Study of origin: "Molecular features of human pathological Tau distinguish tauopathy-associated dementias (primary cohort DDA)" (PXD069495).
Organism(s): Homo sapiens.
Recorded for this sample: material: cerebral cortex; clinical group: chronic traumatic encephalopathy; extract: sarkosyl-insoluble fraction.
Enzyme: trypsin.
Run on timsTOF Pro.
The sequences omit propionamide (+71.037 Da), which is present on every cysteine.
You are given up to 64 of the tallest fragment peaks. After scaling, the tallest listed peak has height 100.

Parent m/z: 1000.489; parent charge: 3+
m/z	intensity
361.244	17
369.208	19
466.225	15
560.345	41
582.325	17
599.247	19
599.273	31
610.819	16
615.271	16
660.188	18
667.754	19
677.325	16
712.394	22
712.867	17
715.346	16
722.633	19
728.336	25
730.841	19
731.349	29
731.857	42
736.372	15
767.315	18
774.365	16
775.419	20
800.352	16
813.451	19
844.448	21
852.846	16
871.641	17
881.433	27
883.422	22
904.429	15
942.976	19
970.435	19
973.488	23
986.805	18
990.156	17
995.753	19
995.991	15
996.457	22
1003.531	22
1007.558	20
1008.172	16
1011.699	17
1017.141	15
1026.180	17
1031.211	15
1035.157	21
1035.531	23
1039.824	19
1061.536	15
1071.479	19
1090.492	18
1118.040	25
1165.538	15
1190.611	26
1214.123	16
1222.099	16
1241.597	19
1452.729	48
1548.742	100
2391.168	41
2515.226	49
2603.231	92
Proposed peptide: (pyro)-QVSVTNDGSQLGALVSPECGDLSEPTTLK (confidence 60%); something unlisted (confidence 40%)
Fragment ions: y25+ = 2603.231, b15+ = 1452.729, y13++ 2nd isotope = 731.857, y13++ isotope = 731.349, y9+ = 1003.531, y7+ = 775.419, y13++ = 730.841, b8-NH3+ = 767.315, y3+ = 361.244, y14++ = 774.365